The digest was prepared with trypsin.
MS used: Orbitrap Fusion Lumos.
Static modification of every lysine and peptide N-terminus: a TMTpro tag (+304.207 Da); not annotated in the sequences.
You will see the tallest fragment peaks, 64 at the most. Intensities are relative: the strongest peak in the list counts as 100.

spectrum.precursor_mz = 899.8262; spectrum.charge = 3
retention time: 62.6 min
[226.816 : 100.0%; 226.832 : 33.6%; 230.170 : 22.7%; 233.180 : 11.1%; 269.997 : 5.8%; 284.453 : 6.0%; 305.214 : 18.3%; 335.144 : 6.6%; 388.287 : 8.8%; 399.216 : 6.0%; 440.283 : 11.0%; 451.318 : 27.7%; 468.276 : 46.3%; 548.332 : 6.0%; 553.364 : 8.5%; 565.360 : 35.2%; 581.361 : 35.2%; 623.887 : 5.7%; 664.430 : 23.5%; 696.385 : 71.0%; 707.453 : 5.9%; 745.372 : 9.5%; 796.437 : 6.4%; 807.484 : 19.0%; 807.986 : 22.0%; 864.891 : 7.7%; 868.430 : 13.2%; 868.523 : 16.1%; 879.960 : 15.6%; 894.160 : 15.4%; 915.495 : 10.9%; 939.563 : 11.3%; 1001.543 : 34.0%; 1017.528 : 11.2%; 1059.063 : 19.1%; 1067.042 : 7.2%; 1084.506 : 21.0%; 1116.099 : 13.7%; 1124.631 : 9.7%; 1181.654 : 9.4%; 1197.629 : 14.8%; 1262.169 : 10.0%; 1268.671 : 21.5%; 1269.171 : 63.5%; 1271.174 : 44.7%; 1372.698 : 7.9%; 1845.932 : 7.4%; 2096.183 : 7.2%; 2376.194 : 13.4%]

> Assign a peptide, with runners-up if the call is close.
YIN(+0.98)GDTDKGGGAAGFVNK (99%)

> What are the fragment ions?
305.214,whole tag
440.283,a1
451.318,y1
468.276,b1
548.332,y2-17
553.364,a2
565.360,y2
581.361,b2
664.430,y3
696.385,b3
807.484,y11^2
807.986,y11^2+i
868.430,b5
868.523,y5
879.960,b12^2
894.160,precursor-17^3
939.563,y6
1001.543,y15^2
1017.528,b15^2
1059.063,y16^2
1067.042,b16^2
1084.506,b7
1124.631,y9
1181.654,y10

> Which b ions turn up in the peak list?
b1, b2, b3, b5, b7, b12, b15 and b16.

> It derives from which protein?
FHA domain-containing protein (Bd0472, Q6MQJ4), residues 428 to 445.

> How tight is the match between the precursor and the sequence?
Taking 899.8270 as the calculated m/z, the error equals -0.9 ppm.

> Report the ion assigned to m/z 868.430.
Identity of m/z 868.430: b5 - the first 5 residues (YINGD), charge 1+.